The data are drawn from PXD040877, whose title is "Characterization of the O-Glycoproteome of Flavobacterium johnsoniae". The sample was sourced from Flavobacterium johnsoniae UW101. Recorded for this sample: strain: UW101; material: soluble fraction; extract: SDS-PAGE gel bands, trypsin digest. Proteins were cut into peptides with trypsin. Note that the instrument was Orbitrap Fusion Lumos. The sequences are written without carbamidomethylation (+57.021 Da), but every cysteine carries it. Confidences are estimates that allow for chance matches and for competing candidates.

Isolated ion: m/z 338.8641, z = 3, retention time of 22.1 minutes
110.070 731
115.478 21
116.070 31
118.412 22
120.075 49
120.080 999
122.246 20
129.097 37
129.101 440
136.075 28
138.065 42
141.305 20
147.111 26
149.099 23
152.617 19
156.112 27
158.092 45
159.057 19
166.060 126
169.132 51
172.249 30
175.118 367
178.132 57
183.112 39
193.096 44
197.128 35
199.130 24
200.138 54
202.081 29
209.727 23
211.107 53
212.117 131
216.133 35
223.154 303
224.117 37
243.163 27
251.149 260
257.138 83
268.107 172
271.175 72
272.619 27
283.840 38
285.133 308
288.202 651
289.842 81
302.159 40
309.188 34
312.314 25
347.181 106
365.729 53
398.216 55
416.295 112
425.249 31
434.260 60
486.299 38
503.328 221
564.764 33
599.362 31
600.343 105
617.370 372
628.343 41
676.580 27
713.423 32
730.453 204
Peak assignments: 110.070 = imm. H, 120.080 = imm. F, 158.092 = y1-NH3, 175.118 = y1, 200.138 = y3-NH3 2+, 202.081 = internal NS, 216.133 = internal SK, 223.154 = internal HL-CO, 243.163 = y4-H2O 2+, 251.149 = internal HL, 257.138 = a2, 271.175 = y2-NH3, 285.133 = b2, 288.202 = y2, 289.842 = y7 3+, 309.188 = y5 2+, 365.729 = y6 2+, 398.216 = b3, 416.295 = y3, 434.260 = y7 2+, 486.299 = y4-NH3, 503.328 = y4, 599.362 = y5-H2O, 600.343 = y5-NH3, 617.370 = y5, 713.423 = y6-NH3, 730.453 = y6
Best candidate: FHLNSKLR
Confidence in the match: 0.99
Mods: none | Chemical formula: C46H75N15O11 | Monoisotopic mass: 1013.5770 Da | Matched intensity: 73% | Bond coverage: 7 of 7 | From protein: Two component transcriptional regulator, winged helix family (Fjoh_3460, A5FEA3) | Taxon: Flavobacterium johnsoniae | Order not fixed by the main ion series: none